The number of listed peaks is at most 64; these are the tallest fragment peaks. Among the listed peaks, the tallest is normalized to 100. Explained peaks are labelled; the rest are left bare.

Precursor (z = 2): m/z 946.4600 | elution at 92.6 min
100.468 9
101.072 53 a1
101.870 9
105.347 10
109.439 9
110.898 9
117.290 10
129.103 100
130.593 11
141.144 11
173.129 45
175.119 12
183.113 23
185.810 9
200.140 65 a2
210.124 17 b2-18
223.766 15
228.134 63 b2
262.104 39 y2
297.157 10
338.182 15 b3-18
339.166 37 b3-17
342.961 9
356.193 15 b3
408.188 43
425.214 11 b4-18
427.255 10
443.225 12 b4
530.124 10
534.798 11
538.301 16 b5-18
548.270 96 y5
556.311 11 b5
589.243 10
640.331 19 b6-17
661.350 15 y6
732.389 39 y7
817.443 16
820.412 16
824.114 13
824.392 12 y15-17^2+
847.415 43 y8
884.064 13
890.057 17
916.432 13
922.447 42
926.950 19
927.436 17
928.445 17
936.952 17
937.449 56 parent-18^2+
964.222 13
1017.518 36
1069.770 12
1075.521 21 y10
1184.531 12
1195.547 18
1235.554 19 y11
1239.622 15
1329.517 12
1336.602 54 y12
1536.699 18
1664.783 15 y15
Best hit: QVQSLTC(+57.02)EVDALKGTNE
Reliability: 99%
Modified residues: carbamidomethylation on C7; Molecular formula: C77H130N22O31S; Calculated mass: 1890.8993 Da; Explained intensity: 51%; Bonds covered: 11 of 16; Protein's organism: Homo sapiens

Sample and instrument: Taxon: Homo sapiens. Recorded for this sample: strain: K562; material: nuclear fraction; extract: total protein; method: nanoLC-MS/MS Q Exactive Plus, data-dependent. Fragmentation = HCD.